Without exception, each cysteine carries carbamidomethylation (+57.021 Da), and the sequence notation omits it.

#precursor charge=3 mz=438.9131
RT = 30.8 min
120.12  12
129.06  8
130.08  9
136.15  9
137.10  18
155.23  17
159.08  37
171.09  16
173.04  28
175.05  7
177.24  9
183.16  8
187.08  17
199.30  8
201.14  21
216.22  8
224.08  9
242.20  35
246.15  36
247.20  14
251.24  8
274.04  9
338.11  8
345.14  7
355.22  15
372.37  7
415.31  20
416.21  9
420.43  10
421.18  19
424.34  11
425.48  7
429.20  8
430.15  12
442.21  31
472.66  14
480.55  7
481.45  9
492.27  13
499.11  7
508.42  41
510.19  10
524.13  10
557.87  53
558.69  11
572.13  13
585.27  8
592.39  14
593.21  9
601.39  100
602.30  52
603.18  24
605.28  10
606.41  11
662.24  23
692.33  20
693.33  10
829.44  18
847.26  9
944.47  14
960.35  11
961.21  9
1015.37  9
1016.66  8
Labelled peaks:
y1 +K(+8)	155.23
y2 +S	242.20
y3 +L	355.22
y4 +H	492.27
y7 +HSL	829.44
y7^2	415.31
y8 +D	944.47
y8^2	472.66
y9^2 +A	508.42
y10^2 +V	557.87
y10^3	372.37
y11^2 +S	601.39
b2 +LS	201.14
b9	960.35
y1-18	137.10
y2-18	224.08
b2-18	183.16
a2	173.04
y5 or b6-18	605.28
y6 or b7-18	692.33
Peptide: LSVADHSLHLSK(+8)
How sure: 99%
Modifications: a heavy SILAC label on K12
Calculated mass: 1313.7183 Da
Precursor mass error: -0.6 ppm
Share of listed intensity explained: 45%
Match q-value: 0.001
Organism: Sus scrofa
Observed mass: 1313.717 Da

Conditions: In terms of species, the sample is from Sus scrofa domesticus. Porcine articular cartilage explants were injured (cut) or left uninjured and cultured to study how damaged cartilage surfaces integrate. Newly synthesized proteins were labelled by pulsed SILAC (heavy arginine and lysine for 7 days after a light pre-culture) and the integration tissue was analysed by proteomics. Explants homogenized in Tris with inhibitors, reduced with DTT, alkylated with iodoacetamide, GuHCl resuspension, trypsin digestion, C18 SPE; nanoLC on 50 cm EASY-Spray C18, 60 min gradient, Orbitrap Fusion Lumos DDA with CID ion-trap MS2. The sample: material: articular cartilage explant; medium: SILAC DMEM with 10% dialyzed FBS, heavy arginine and lysine. Proteins were digested with trypsin. Instrument: Orbitrap Fusion Lumos, HCD. The fragment scans are low resolution (about ±0.5 m/z).